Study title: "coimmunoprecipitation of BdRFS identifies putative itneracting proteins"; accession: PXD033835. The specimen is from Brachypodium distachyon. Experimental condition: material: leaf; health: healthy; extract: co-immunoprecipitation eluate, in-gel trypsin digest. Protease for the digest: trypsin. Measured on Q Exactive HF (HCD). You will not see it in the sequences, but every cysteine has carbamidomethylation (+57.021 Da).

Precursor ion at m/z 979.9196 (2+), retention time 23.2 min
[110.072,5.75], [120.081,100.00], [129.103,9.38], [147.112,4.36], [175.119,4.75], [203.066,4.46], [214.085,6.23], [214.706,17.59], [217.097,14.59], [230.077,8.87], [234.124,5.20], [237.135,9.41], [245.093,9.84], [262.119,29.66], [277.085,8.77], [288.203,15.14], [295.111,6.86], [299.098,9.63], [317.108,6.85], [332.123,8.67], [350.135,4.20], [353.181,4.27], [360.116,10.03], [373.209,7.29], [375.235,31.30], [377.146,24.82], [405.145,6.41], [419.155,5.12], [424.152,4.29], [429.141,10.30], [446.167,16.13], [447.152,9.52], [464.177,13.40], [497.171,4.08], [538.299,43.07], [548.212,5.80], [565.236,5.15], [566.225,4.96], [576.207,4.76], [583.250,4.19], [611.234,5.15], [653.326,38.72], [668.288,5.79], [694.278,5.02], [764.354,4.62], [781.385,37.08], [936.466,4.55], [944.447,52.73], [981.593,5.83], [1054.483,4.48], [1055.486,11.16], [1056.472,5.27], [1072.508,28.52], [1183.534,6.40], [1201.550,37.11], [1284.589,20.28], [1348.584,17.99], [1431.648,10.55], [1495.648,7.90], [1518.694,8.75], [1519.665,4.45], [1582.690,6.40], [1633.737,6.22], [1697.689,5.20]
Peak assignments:
288.203  y2
375.235  y3
538.299  y4
653.326  y5
781.385  y6
944.447  y7
1072.508  y8
1201.550  y9
1348.584  y10
1495.648  y11
1582.690  y12
262.119  b2
377.146  b3
464.177  b4
764.354  y6-NH3
1055.486  y8-NH3
1183.534  y9-H2O
1284.589  y10-CH4SO
1431.648  y11-CH4SO
1518.694  y12-CH4SO
245.093  b2-NH3
360.116  b3-NH3
446.167  b4-H2O
447.152  b4-NH3
234.124  a2
203.066  int. DS
230.077  int. ND
277.085  int. M(+15.99)E
295.111  int. FM(+15.99)
299.098  int. NDS-H2O
317.108  int. NDS
332.123  int. DSF-H2O
350.135  int. DSF
405.145  int. M(+15.99)EQ
424.152  int. FM(+15.99)E
497.171  int. DSFM(+15.99)
120.081  immonium F
Sequence: FNDSFM(+15.99)EQYQDYSRL [almost certain]
PTMs: oxidation on M6
Matched intensity: 79%
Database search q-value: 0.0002
From protein: Alanine aminotransferase 2 (BRADI_1g59220v3, A0A2K2DSF5)
Organism: Brachypodium distachyon